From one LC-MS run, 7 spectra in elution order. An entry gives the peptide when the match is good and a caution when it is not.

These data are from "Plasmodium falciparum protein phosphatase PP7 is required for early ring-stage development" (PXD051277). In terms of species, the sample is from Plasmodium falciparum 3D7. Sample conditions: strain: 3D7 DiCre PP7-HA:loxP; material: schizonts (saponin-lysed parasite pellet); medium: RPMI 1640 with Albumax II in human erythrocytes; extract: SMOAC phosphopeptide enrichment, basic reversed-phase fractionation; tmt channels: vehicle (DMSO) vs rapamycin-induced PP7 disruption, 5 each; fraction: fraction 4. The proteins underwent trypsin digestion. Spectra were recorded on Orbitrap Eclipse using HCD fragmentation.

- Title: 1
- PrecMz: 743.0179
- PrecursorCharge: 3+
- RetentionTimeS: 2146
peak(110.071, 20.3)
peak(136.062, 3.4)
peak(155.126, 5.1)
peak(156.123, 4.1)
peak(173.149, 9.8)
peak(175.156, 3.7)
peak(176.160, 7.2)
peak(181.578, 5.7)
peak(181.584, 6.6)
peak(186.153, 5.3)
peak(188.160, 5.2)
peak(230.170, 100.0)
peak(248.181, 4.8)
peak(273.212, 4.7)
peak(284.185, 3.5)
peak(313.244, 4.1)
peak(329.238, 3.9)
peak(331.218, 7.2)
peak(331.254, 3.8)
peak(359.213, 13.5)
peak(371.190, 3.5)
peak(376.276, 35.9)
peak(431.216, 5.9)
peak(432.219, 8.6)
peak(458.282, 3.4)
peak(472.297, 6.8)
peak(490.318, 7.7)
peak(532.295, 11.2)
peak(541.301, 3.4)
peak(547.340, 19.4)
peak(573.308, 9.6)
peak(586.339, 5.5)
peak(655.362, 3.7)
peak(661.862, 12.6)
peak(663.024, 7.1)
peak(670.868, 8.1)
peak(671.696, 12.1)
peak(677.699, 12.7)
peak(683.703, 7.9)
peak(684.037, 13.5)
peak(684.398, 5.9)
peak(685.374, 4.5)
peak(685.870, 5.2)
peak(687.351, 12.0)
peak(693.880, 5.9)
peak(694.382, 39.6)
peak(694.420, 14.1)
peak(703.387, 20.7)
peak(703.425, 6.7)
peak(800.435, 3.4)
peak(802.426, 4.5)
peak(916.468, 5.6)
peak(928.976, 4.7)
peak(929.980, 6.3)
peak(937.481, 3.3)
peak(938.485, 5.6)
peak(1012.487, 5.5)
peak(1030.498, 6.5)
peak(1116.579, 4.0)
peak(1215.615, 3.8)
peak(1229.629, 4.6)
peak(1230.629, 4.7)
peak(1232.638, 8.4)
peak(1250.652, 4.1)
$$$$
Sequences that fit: {"[+229.1629]-YEK[+229.1629]S[+79.9663]DNTS[+79.9663]HGNK[+229.1629]": 0.40, "[+229.1629]-YEK[+229.1629]S[+79.9663]DNT[+79.9663]SHGNK[+229.1629]": 0.25, "[+229.1629]-YEK[+229.1629]SDNT[+79.9663]S[+79.9663]HGNK[+229.1629]": 0.10, "[+229.1629]-Y[+79.9663]EK[+229.1629]S[+79.9663]DNTSHGNK[+229.1629]": 0.05}
Source protein: RNA-binding protein, putative (PF3D7_1004400, Q8IJZ3)
Position in protein: 31-42
Peak identities, taking the likeliest candidate:
110.07,Imm-H
230.17,intact tag
376.28,y1+
490.32,y2+
532.30,b5-H3PO4++
547.34,y3+
684.40,y4+

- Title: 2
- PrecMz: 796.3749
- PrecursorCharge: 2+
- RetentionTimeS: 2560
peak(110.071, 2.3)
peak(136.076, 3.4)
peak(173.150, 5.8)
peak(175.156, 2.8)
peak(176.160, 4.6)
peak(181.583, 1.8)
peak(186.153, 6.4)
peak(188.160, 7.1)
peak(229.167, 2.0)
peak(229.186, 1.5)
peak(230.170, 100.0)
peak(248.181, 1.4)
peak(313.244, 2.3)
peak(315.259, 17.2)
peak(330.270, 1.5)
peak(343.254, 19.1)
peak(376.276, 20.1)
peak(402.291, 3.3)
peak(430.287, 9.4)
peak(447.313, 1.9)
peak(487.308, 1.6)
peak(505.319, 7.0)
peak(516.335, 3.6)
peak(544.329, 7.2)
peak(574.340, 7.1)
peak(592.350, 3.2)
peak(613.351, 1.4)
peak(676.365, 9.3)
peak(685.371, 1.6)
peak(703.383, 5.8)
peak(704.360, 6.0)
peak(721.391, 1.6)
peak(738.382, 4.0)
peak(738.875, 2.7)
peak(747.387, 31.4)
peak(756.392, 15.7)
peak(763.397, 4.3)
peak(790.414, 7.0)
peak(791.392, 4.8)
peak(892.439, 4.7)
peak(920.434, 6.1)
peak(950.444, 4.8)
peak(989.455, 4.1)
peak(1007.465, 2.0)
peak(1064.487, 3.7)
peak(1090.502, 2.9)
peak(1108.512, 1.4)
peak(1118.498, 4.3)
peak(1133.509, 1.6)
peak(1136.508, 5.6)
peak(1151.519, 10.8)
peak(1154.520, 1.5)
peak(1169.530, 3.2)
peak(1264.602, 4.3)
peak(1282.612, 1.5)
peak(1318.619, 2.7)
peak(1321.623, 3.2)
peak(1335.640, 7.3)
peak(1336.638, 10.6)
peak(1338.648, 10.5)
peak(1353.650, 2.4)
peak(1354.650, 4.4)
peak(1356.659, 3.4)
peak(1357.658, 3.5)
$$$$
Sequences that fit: {"[+229.1629]-LSNC[+57.0215]SES[+79.9663]EK[+229.1629]": 0.95}
Modified residues: a TMT 6/10/11-plex tag on the N-terminus, carbamidomethylation on C4, phosphorylation on S7 and a TMT 6/10/11-plex tag on K9
Chemical formula: C56[13C]8H109N14[15N]2O26PS
Calculated mass: 1590.7366 Da
Mass error: -0.9 ppm
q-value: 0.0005
Source protein: Rab GTPase activator, putative (PF3D7_1467900, Q8IKF8)
Position in protein: 325-333
Peak identities:
230.17,intact tag
315.26,a1+
343.25,b1+
376.28,y1+
402.29,a2+
430.29,b2+
487.31,y2-H2O+
505.32,y2+
516.34,a3+
544.33,b3+
574.34,y3-H3PO4+
676.37,a4+
703.38,y4-H3PO4+
704.36,b4+
747.39,precursor-H3PO4++
763.40,a5+
790.41,y5-H3PO4+
791.39,b5+
892.44,a6+
920.43,b6+
950.44,y6-H3PO4+
989.46,b7-H3PO4+
1064.49,y7-H3PO4+
1118.50,b8-H3PO4+
1151.52,y8-H3PO4+

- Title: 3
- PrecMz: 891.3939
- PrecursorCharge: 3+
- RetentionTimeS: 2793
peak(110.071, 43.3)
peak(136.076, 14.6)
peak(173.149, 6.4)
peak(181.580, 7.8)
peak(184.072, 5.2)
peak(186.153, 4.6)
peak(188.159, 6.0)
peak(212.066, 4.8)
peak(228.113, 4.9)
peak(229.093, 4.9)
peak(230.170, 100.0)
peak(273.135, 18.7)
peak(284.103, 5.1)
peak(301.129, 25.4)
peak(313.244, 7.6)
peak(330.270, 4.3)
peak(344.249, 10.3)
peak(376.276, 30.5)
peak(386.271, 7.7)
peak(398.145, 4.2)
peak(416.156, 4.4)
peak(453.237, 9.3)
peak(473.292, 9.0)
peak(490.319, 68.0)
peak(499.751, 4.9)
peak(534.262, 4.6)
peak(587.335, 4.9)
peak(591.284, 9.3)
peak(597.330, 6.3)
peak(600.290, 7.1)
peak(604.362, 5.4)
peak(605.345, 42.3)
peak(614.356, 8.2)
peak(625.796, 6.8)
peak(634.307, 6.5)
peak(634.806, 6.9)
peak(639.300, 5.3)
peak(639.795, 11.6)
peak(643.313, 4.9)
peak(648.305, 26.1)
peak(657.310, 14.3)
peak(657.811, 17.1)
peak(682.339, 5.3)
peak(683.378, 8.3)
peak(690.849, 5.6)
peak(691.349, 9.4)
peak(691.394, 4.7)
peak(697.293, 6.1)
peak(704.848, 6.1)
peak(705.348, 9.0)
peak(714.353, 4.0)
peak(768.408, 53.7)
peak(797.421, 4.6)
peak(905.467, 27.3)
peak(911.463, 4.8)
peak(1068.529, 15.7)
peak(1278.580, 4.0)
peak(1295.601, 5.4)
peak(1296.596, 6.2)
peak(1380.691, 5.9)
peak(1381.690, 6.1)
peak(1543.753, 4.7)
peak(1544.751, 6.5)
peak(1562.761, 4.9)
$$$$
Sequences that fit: {"[+229.1629]-RNNS[+79.9663]NNSS[+79.9663]NNIYHYDNK[+229.1629]": 0.75, "[+229.1629]-RNNSNNS[+79.9663]S[+79.9663]NNIYHYDNK[+229.1629]": 0.10, "[+229.1629]-RNNS[+79.9663]NNSSNNIY[+79.9663]HYDNK[+229.1629]": 0.10, "[+229.1629]-RNNS[+79.9663]NNS[+79.9663]SNNIYHYDNK[+229.1629]": 0.05}
Source protein: Protein kinase, putative (PF3D7_0926100, Q8I2P8)
Position in protein: 971-987
Peak identities, taking the likeliest candidate:
110.07,Imm-H
136.08,Imm-Y
229.09,internal NN
230.17,intact tag
273.14,internal YH-CO
301.13,internal YH
376.28,y1+
386.27,b1+
416.16,internal HYD
453.24,y5++
473.29,y2-NH3+
490.32,y2+
499.75,b7-H3PO4++
587.34,y3-H2O+
597.33,b3-NH3+
605.35,y3+
614.36,b3+
683.38,b4-H3PO4+
697.29,b10-H3PO4++
705.35,y9++
768.41,y4+
797.42,b5-H3PO4+
905.47,y5+
911.46,b6-H3PO4+
1068.53,y6+

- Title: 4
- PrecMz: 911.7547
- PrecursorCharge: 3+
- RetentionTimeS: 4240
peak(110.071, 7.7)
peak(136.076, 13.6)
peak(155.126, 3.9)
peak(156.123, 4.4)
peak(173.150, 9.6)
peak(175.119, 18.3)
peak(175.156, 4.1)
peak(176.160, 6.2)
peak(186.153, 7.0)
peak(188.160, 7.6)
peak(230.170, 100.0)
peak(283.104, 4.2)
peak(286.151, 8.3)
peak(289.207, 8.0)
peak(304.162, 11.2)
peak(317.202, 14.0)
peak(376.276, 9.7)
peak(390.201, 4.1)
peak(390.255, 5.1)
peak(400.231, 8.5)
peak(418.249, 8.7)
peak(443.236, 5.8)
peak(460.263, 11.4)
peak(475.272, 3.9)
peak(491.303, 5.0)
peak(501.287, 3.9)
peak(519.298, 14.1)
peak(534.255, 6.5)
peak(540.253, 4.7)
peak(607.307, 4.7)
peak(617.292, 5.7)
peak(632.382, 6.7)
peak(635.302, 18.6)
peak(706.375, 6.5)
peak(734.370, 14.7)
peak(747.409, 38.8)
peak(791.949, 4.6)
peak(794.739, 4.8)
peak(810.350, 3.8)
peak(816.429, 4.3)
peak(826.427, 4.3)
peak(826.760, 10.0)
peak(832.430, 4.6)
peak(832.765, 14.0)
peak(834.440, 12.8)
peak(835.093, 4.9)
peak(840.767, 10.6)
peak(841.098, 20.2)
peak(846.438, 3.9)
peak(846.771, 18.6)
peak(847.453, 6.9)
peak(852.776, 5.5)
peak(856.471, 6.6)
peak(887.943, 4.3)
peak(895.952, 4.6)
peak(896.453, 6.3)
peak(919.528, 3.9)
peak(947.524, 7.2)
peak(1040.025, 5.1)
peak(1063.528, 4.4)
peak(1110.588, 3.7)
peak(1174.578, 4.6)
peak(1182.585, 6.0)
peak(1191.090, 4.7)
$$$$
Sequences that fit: {"[+229.1629]-STTLDSLYNK[+229.1629]ES[+79.9663]S[+79.9663]NDRER": 0.50, "[+229.1629]-STTLDSLY[+79.9663]NK[+229.1629]ESS[+79.9663]NDRER": 0.25, "[+229.1629]-STTLDSLY[+79.9663]NK[+229.1629]ES[+79.9663]SNDRER": 0.20}
Source protein: RAVE complex protein Rav1 C-terminal domain-containing protein (PF3D7_0804500, A0A143ZZV5)
Position in protein: 352-369
Peak identities, taking the likeliest candidate:
136.08,Imm-Y
175.12,y1+
230.17,intact tag
286.15,y2-H2O+
289.21,a1+
304.16,y2+
317.20,b1+
390.26,a2+
418.25,b2+
443.24,y3-NH3+
460.26,y3+
491.30,a3+
501.29,b3-H2O+
519.30,b3+
632.38,b4+
747.41,b5+
816.43,b6-H2O+
834.44,b6+
847.45,b11-NH3++
919.53,a7+
947.52,b7+
1110.59,b8+

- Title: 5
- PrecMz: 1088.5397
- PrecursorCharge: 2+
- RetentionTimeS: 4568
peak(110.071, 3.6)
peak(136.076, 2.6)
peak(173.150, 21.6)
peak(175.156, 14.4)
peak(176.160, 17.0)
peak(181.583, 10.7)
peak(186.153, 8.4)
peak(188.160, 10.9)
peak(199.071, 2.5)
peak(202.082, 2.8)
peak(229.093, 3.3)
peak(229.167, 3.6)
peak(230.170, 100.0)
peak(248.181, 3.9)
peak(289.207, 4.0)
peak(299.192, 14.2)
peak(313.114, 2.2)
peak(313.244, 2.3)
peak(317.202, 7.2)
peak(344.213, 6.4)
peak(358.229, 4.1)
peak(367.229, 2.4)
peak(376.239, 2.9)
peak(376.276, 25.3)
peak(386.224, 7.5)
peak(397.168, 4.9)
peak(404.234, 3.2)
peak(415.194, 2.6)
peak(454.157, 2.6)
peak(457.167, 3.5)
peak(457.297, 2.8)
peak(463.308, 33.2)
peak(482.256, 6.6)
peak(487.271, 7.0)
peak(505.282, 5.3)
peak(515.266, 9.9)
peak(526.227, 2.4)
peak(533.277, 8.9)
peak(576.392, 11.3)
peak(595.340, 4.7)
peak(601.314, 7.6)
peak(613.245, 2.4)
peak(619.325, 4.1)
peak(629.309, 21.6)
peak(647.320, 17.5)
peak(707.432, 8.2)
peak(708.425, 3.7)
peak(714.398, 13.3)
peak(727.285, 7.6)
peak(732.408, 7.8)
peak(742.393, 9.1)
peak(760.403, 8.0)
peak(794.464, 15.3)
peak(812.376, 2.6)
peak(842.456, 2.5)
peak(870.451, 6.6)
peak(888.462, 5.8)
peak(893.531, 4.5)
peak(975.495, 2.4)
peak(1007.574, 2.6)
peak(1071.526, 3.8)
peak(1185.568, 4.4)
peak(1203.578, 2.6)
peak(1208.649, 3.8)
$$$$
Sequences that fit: {"[+229.1629]-S[+79.9663]SENIQSNNVSMISK[+229.1629]": 0.55, "[+229.1629]-SSENIQS[+79.9663]NNVSMISK[+229.1629]": 0.30, "[+229.1629]-SS[+79.9663]ENIQSNNVSMISK[+229.1629]": 0.10}
Source protein: Nucleoside transporter 4 (PF3D7_0103200, Q8I2A8)
Position in protein: 231-245
Peak identities, taking the likeliest candidate:
230.17,intact tag
376.28,y1+
386.22,b2-H3PO4+
397.17,b1+
415.19,internal SNNV
463.31,y2+
515.27,b3-H3PO4+
576.39,y3+
613.25,b3+
629.31,b4-H3PO4+
707.43,y4+
727.29,b4+
742.39,b5-H3PO4+
794.46,y5+
870.45,b6-H3PO4+
893.53,y6+
1007.57,y7+
1071.53,b8-H3PO4+
1185.57,b9-H3PO4+
1208.65,y9+

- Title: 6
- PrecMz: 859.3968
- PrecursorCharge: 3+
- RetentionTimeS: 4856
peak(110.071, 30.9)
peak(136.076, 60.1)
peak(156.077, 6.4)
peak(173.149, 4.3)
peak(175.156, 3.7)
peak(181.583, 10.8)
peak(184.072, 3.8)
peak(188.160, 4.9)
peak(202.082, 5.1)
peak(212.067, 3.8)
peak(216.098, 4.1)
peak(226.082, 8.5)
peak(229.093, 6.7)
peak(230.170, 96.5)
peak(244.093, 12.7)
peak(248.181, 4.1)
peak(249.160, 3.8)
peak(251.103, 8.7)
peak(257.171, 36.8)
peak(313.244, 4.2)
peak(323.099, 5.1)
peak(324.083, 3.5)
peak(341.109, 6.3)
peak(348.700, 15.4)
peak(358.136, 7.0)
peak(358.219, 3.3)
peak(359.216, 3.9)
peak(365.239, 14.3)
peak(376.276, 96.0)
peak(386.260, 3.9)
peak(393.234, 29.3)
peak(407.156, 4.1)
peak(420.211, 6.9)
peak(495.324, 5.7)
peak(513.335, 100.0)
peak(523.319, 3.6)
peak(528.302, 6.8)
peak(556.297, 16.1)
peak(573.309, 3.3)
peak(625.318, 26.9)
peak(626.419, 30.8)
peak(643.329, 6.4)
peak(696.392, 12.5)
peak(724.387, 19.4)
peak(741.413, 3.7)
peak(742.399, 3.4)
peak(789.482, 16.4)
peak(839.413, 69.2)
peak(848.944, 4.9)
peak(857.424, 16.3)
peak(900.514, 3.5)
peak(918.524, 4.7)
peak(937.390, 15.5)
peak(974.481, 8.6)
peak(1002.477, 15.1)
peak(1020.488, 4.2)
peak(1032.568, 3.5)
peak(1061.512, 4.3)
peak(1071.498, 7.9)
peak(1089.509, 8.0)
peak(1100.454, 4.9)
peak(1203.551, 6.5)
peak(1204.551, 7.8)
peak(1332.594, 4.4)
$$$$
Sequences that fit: {"[+229.1629]-YYS[+79.9663]VDYSNENNEYIHK[+229.1629]": 0.95}
Modified residues: a TMT 6/10/11-plex tag on the N-terminus, phosphorylation on S3 and a TMT 6/10/11-plex tag on K16
Chemical formula: C107[13C]8H165N24[15N]2O39P
Calculated mass: 2575.1674 Da
Mass error: +0.5 ppm
Source protein: Protein CINCH (PF3D7_0407800, Q9U0K8)
Position in protein: 1786-1801
Peak identities:
110.07,Imm-H
136.08,Imm-Y
184.07,internal SN-H2O
202.08,internal SN
216.10,internal NE-CO
226.08,internal NE-H2O
229.09,internal NN
230.17,intact tag
244.09,internal NE
251.10,internal YS
257.17,y2++
358.14,internal NEN
365.24,a1+
376.28,y1+
393.23,b1+
407.16,internal NEY
495.32,y2-H2O+
513.34,y2+
528.30,a2+
556.30,b2+
625.32,b3-H3PO4+
626.42,y3+
724.39,b4-H3PO4+
789.48,y4+
839.41,b5-H3PO4+
900.51,y5-H2O+
918.52,y5+
937.39,b5+
1002.48,b6-H3PO4+
1032.57,y6+
1089.51,b7-H3PO4+
1100.45,b6+
1203.55,b8-H3PO4+
1204.55,b8-H3PO4+ isotope
1332.59,b9-H3PO4+

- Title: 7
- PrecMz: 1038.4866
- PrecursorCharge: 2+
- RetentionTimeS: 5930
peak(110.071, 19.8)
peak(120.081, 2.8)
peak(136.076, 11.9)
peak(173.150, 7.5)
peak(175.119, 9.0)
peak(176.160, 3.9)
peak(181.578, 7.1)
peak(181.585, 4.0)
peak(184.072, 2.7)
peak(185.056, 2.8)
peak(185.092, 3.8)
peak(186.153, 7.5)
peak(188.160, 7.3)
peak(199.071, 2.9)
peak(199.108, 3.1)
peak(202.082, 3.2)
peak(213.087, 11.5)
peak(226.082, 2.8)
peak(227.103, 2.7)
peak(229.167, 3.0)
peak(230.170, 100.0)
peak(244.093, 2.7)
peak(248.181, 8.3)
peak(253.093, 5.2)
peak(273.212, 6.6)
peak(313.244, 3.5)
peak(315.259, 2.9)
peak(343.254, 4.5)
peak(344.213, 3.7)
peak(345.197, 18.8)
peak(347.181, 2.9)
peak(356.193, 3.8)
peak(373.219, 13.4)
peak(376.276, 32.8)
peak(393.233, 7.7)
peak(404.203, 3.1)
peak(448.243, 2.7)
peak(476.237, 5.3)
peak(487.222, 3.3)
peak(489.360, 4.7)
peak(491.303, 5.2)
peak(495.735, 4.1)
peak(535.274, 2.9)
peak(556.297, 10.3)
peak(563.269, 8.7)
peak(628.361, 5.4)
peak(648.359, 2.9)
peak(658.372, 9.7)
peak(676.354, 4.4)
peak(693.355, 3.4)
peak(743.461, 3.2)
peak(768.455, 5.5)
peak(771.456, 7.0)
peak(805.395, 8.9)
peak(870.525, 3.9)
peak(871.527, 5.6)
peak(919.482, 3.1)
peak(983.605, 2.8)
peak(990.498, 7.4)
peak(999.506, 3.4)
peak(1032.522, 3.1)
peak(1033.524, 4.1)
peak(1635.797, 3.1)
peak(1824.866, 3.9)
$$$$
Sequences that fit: {"[+229.1629]-DMSLELNYNNVT[+79.9663]PTR": 0.75, "[+229.1629]-DMSLELNY[+79.9663]NNVTPTR": 0.25}
Source protein: Histone-lysine N-methyltransferase, H3 lysine-4 specific (PF3D7_1221000, Q8I5K3)
Position in protein: 1881-1895
Peak identities, taking the likeliest candidate:
136.08,Imm-Y
175.12,y1+
230.17,intact tag
345.20,b1+
356.19,y3-NH3+
373.22,y3+
448.24,a2+
476.24,b2+
535.27,a3+
563.27,b3+
648.36,a4+
676.35,b4+
805.40,b5+
1032.52,b7+